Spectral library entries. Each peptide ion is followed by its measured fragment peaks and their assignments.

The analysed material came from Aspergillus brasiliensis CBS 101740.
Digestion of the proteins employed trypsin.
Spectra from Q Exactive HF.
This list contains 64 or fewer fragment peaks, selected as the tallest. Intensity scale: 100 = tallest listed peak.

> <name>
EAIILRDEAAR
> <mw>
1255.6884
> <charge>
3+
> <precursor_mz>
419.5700
m/z|relative abundance|ion
89.071|20|
96.098|7|
102.055|8|a1
107.735|6|
112.086|4|imm. R-NH3
115.086|13|
120.081|17|
129.102|15|
130.086|6|
136.075|19|
143.117|6|
146.391|5|
147.112|10|
149.023|39|
150.963|4|
155.081|17|
158.092|9|y1-NH3
173.091|16|a2
175.118|37|y1
183.076|9|b2-H2O
187.144|27|
199.180|16|internal II-CO
204.078|10|
212.308|4|
215.047|17|
215.137|7|
215.827|5|
227.175|5|internal II
232.073|16|
237.122|14|
253.164|7|
268.163|7|
288.202|6|
296.104|11|
317.191|10|y3
322.875|5|
324.873|5|
359.183|18|y6^2
415.726|100|y7^2
425.637|4|
444.293|38|
446.233|9|y4
472.268|97|y8^2
528.811|30|y9^2
559.299|15|
561.263|14|y5
564.321|6|y10^2
573.329|7|
578.071|5|
607.354|66|
623.294|13|
700.337|7|y6-NH3
813.414|11|y7-NH3
864.374|5|
END
Assignment confidence: 0.99